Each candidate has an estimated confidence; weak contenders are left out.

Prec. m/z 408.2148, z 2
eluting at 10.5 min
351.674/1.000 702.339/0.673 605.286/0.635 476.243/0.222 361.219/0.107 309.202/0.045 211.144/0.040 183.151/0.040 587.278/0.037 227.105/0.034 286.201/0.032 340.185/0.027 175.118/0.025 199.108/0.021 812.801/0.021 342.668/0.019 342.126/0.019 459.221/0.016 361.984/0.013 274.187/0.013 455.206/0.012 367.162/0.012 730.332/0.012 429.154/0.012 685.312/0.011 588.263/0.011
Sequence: LPEDSVR (confidence 99%)
Modified residues: none; Formula: C34H58N10O13; Theoretical neutral mass: 814.4185 Da; Matched intensity: 96%; Bond coverage: 6 of 6; From protein: Dynein, putative (Tb11.01.5910, Q382A7); Neutral mass: 814.415 Da; Order not fixed by the main ion series: none
Fragment ions:
- 175.118: y1
- 183.151: a2
- 199.108: int(PE-CO)
- 211.144: b2
- 227.105: int(PE)
- 274.187: y2
- 340.185: b3
- 342.126: int(PED)
- 342.668: y6-H2O++
- 351.674: y6++
- 361.219: y3
- 429.154: int(PEDS)
- 455.206: b4
- 459.221: y4-NH3
- 476.243: y4
- 587.278: y5-H2O
- 588.263: y5-NH3
- 605.286: y5
- 685.312: y6-NH3
- 702.339: y6

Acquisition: Taxon: Trypanosoma brucei. Sample details: genotype: PIH1D1 RNAi knockdown. The proteins had been digested by trypsin. The peptides were measured on TripleTOF 5600.